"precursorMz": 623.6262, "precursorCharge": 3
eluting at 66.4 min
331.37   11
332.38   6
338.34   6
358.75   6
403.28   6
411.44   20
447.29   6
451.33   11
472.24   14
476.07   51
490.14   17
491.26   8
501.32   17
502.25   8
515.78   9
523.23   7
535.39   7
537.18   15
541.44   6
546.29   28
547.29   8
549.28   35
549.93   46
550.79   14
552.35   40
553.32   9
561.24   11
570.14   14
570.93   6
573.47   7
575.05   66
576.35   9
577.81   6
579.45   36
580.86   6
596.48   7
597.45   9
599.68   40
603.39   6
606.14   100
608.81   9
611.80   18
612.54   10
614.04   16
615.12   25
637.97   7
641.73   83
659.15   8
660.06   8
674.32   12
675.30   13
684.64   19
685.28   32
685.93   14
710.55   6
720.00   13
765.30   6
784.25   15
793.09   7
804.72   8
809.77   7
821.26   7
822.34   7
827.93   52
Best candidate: (tmtpro)-AAVQM(ox)EFLASSES(ph)V [leaning]; else (tmtpro)-AAVQM(ox)EFLASS(ph)ESV [doubtful]
Positional isomers that this scan does not fully resolve.
Taxon: Mus musculus | Observed mass: 1867.857 Da
Peaks accounted for, taking the likeliest candidate:
331.37   11 (n/a)
332.38   6 (n/a)
338.34   6 (n/a)
358.75   6 (n/a)
403.28   6 (y4-H3PO4)
411.44   20 (n/a)
447.29   6 (b2)
451.33   11 (n/a)
472.24   14 (n/a)
476.07   51 (n/a)
490.14   17 (y5-H3PO4)
491.26   8 (n/a)
501.32   17 (y4)
502.25   8 (y4 13C)
515.78   9 (n/a)
523.23   7 (n/a)
535.39   7 (n/a)
537.18   15 (n/a)
541.44   6 (n/a)
546.29   28 (b3)
547.29   8 (b3 13C)
549.28   35 (b7++)
549.93   46 (n/a)
550.79   14 (n/a)
552.35   40 (n/a)
553.32   9 (n/a)
561.24   11 (y6-H3PO4)
570.14   14 (y5-H2O)
570.93   6 (n/a)
573.47   7 (n/a)
575.05   66 (n/a)
576.35   9 (n/a)
577.81   6 (n/a)
579.45   36 (n/a)
580.86   6 (n/a)
596.48   7 (n/a)
597.45   9 (n/a)
599.68   40 (n/a)
603.39   6 (n/a)
606.14   100 (b8++)
608.81   9 (n/a)
611.80   18 (n/a)
612.54   10 (n/a)
614.04   16 (n/a)
615.12   25 (n/a)
637.97   7 (n/a)
641.73   83 (b9++)
659.15   8 (y6)
660.06   8 (n/a)
674.32   12 (b4 or y7-H3PO4)
675.30   13 (n/a)
684.64   19 (n/a)
685.28   32 (b10++)
685.93   14 (n/a)
710.55   6 (n/a)
720.00   13 (n/a)
765.30   6 (n/a)
784.25   15 (n/a)
793.09   7 (b12++)
804.72   8 (n/a)
809.77   7 (n/a)
821.26   7 (n/a)
822.34   7 (n/a)
827.93   52 (n/a)

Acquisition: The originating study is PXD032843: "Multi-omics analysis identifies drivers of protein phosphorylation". This sample is of Mus musculus origin. Experimental condition: strain: Collaborative Cross strains (mixed in multiplex); material: kidney; treatment: fasted 6 hours; extract: Fe-NTA phosphopeptide enrichment; multiplexed samples: male and female mice of 58 Collaborative Cross strains plus pooled reference. Proteins were subjected to digestion with trypsin. Fragment ions were generated by CID. The fragment scans are low resolution (about ±0.5 m/z).